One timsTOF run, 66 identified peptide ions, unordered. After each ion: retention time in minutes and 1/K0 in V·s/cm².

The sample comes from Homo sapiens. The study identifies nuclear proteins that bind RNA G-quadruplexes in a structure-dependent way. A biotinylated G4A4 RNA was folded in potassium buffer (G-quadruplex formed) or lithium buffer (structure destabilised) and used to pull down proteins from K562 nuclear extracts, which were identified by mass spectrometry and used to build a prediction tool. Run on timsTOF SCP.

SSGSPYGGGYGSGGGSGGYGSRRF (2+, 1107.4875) RT 18.1 min; 1/K0 = 1.262
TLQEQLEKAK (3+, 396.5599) RT 16.1 min; 1/K0 = 0.704
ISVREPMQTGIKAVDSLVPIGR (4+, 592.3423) RT 33.1 min; 1/K0 = 0.898
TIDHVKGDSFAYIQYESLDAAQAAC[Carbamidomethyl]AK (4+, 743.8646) RT 29.4 min; 1/K0 = 0.981
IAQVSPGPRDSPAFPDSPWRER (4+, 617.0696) RT 23.6 min; 1/K0 = 0.909
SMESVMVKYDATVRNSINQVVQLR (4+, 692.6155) RT 40.0 min; 1/K0 = 0.902
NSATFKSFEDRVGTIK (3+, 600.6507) RT 23.1 min; 1/K0 = 0.851
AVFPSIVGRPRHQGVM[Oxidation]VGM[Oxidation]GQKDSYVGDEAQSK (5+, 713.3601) RT 18.5 min; 1/K0 = 0.967
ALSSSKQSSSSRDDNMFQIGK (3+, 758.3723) RT 17.8 min; 1/K0 = 0.947
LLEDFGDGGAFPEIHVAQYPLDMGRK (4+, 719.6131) RT 36.1 min; 1/K0 = 0.955
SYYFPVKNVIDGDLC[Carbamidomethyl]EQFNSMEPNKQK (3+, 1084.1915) RT 35.4 min; 1/K0 = 1.042
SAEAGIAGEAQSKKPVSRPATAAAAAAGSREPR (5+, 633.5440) RT 13.9 min; 1/K0 = 0.931
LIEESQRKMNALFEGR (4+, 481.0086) RT 22.5 min; 1/K0 = 0.788
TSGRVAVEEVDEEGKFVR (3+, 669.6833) RT 19.0 min; 1/K0 = 0.930
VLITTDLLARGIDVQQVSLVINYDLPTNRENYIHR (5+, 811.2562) RT 42.0 min; 1/K0 = 0.995
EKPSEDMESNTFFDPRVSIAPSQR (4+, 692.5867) RT 26.8 min; 1/K0 = 0.931
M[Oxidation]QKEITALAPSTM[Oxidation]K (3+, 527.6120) RT 14.8 min; 1/K0 = 0.805
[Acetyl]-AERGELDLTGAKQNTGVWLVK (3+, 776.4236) RT 30.2 min; 1/K0 = 0.958
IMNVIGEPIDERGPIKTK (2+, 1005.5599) RT 22.2 min; 1/K0 = 1.149
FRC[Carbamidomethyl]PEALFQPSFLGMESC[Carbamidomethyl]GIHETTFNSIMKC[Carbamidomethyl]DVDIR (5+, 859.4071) RT 39.1 min; 1/K0 = 1.061
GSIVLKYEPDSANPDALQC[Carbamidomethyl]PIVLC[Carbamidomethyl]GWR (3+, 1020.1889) RT 36.5 min; 1/K0 = 1.004
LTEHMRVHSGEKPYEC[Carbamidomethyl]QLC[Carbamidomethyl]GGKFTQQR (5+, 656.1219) RT 15.3 min; 1/K0 = 0.915
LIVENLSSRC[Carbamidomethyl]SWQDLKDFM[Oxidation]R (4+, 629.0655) RT 32.3 min; 1/K0 = 0.862
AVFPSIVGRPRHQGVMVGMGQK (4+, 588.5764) RT 21.3 min; 1/K0 = 0.860
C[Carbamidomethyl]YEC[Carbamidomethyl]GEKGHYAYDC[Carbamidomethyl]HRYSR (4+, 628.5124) RT 11.3 min; 1/K0 = 0.862
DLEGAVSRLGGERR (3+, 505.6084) RT 21.3 min; 1/K0 = 0.790
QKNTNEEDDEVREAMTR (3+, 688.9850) RT 15.6 min; 1/K0 = 0.909
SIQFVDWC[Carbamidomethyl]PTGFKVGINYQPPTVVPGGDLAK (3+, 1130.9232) RT 40.8 min; 1/K0 = 1.057
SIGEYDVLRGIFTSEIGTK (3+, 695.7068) RT 40.7 min; 1/K0 = 0.865
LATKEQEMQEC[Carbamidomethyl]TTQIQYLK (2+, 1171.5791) RT 22.4 min; 1/K0 = 1.206
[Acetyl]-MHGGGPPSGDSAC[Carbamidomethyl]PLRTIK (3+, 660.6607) RT 19.2 min; 1/K0 = 0.916
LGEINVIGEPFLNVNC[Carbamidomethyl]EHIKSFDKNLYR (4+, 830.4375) RT 33.8 min; 1/K0 = 1.013
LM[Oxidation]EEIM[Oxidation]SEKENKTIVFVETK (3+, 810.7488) RT 20.5 min; 1/K0 = 0.968
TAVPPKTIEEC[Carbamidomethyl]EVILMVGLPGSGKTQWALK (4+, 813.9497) RT 37.6 min; 1/K0 = 1.092
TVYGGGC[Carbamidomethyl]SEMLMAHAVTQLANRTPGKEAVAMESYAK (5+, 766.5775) RT 32.9 min; 1/K0 = 0.990
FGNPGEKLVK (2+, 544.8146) RT 14.9 min; 1/K0 = 0.895
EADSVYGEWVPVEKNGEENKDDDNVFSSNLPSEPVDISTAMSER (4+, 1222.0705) RT 36.2 min; 1/K0 = 0.978
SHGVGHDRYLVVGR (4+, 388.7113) RT 12.6 min; 1/K0 = 0.737
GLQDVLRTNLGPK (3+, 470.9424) RT 27.0 min; 1/K0 = 0.764
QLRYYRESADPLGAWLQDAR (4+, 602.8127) RT 32.1 min; 1/K0 = 0.899
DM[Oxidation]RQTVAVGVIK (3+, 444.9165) RT 16.9 min; 1/K0 = 0.733
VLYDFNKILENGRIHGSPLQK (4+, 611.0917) RT 29.7 min; 1/K0 = 0.825
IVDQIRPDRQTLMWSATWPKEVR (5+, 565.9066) RT 28.9 min; 1/K0 = 0.869
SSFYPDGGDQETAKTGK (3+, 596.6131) RT 14.7 min; 1/K0 = 0.854
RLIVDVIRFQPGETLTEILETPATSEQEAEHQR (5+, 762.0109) RT 40.5 min; 1/K0 = 1.003
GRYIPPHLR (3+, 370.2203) RT 12.0 min; 1/K0 = 0.715
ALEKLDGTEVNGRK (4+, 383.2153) RT 12.1 min; 1/K0 = 0.747
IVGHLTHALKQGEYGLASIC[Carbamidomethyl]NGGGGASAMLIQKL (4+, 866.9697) RT 32.2 min; 1/K0 = 1.086
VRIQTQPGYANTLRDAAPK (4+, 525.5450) RT 18.2 min; 1/K0 = 0.851
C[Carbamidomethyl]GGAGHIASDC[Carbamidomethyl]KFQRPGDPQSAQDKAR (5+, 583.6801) RT 11.9 min; 1/K0 = 0.869
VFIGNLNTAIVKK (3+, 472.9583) RT 25.4 min; 1/K0 = 0.763
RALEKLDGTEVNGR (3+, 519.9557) RT 12.6 min; 1/K0 = 0.823
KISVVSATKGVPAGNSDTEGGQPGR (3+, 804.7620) RT 14.4 min; 1/K0 = 0.934
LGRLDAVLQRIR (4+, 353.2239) RT 25.7 min; 1/K0 = 0.708
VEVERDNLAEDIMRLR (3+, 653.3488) RT 31.4 min; 1/K0 = 0.883
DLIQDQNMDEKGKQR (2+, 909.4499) RT 13.2 min; 1/K0 = 1.057
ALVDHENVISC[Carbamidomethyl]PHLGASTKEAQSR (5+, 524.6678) RT 17.4 min; 1/K0 = 0.876
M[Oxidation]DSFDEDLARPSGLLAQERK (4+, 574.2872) RT 25.5 min; 1/K0 = 0.872
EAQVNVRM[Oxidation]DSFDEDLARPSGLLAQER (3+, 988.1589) RT 27.5 min; 1/K0 = 1.041
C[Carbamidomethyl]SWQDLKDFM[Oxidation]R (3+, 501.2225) RT 29.0 min; 1/K0 = 0.787
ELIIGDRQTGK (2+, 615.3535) RT 15.1 min; 1/K0 = 0.919
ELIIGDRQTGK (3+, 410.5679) RT 15.1 min; 1/K0 = 0.738
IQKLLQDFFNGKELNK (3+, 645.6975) RT 30.5 min; 1/K0 = 0.878
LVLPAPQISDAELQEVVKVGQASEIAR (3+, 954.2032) RT 41.1 min; 1/K0 = 1.089
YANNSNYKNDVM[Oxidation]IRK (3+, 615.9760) RT 12.3 min; 1/K0 = 0.860
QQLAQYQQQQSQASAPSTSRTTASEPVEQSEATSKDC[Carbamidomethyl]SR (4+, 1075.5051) RT 15.1 min; 1/K0 = 1.100